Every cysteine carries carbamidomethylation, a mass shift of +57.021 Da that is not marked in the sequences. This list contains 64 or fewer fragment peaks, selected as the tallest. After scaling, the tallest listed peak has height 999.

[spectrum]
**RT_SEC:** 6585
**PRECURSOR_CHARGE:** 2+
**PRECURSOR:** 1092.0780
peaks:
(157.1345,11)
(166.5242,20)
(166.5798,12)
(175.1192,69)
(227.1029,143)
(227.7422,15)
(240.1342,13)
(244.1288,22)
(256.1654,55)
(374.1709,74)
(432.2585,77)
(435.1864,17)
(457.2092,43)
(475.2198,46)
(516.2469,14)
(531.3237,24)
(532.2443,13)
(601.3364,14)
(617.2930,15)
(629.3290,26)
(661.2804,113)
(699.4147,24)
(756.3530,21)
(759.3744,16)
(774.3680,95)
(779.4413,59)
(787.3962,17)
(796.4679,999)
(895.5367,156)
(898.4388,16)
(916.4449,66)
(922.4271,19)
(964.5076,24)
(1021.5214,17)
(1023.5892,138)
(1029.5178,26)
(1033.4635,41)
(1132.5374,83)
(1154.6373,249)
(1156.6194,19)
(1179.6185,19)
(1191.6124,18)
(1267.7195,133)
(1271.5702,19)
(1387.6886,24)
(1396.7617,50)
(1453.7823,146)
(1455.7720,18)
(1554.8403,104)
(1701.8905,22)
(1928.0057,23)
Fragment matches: 175.1192 -> y1, 432.2585 -> y4, 531.3237 -> y5, 699.4147 -> y7, 796.4679 -> y8, 895.5367 -> y9, 1023.5892 -> y10, 1154.6373 -> y11, 1267.7195 -> y12, 1396.7617 -> y13, 1453.7823 -> y14, 1554.8403 -> y15, 1701.8905 -> y16, 1928.0057 -> y18, 964.5076 -> y18^2, 256.1654 -> b3, 629.3290 -> b6, 787.3962 -> b8, 916.4449 -> b9, 1029.5178 -> b10, 1387.6886 -> b13, 779.4413 -> y8-NH3, 898.4388 -> b9-H2O, 601.3364 -> a6, 227.1029 -> int(PE), 374.1709 -> int(PEF), 435.1864 -> int(EFTG), 475.2198 -> int(PEFT), 532.2443 -> int(PEFTG), 661.2804 -> int(PEFTGE)
Call: AALPEFTGEIMQVPPAVSAVR, probability 0.99
PTMs: none
Elemental formula: C98H159N25O29S
Calculated mass: 2182.1456 Da
Precursor mass error: -1.9 ppm
Matched intensity: 84%
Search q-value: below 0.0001
From protein: tRNA pseudouridine synthase B (truB, A1B5U1)
Organism: Paracoccus denitrificans

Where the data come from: Biological source: Paracoccus denitrificans PD1222. Sample details: strain: PD1222; material: cells; time: mid-exponential phase; extract: SDS lysate, tryptic peptides (SP3). Protein digestion was performed with trypsin. Mass spectrometer: Q Exactive.